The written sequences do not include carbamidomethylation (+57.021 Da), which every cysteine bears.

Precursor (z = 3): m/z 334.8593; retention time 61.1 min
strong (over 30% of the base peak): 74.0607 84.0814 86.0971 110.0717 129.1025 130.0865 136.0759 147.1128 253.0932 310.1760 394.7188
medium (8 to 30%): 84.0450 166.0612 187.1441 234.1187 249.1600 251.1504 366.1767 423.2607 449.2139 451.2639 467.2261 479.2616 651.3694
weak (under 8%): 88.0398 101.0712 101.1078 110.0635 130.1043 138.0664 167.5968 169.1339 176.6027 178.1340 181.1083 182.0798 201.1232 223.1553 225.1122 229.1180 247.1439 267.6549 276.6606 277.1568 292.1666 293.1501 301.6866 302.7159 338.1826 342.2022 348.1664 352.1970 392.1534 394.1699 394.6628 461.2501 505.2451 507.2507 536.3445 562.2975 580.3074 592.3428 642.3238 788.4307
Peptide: TIHDLLYK
Estimated confidence: 0.99
Close rivals: none close
PTMs: none
Monoisotopic mass: 1001.5546 Da
Intensity explained: 87%
Cleavages seen: 7 of 7
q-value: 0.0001
Protein match: Large ribosomal subunit protein uL30 (rpl-7, O01802)
Protein's organism: Caenorhabditis elegans
Stretches of unproven order: none
Peak assignments: {"Imm-L/I": 86.10, "y1": 147.11, "Imm-Y": 136.08, "y1-H2O": 129.10, "int HD": 253.09, "y1++": 74.06, "y6++": 394.72, "y2": 310.18, "Imm-H": 110.07, "y1-NH3": 130.09, "Imm-K-NH3": 84.08, "int IHD": 366.18, "int IHDL": 479.26, "a2": 187.14, "int IH": 251.15, "b4": 467.23, "b4-H2O": 449.21, "b4++": 234.12, "int LY-CO": 249.16, "y3": 423.26, "y7++": 451.26, "y5": 651.37, "y2-H2O": 292.17, "b3": 352.20, "int DL": 229.12, "int DLL": 342.20, "int DL-CO": 201.12, "b5-H2O": 562.30, "int IH-CO": 223.16, "Imm-D": 88.04, "y2-NH3": 293.15, "int LY": 277.16, "b5": 580.31, "y6": 788.43, "y4": 536.34, "b4-H2O++": 225.11, "b3++": 176.60, "Imm-K": 101.11, "b3-H2O++": 167.60, "y1-H2O 13C": 130.10}

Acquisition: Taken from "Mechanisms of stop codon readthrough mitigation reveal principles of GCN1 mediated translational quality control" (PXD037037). Organisms in this study: Caenorhabditis elegans and Homo sapiens. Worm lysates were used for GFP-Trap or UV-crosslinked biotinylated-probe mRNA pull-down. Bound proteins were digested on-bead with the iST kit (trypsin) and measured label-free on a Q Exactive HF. Cleavage enzyme: trypsin. The mass spectrometer used was Q Exactive HF, with HCD as the fragmentation method.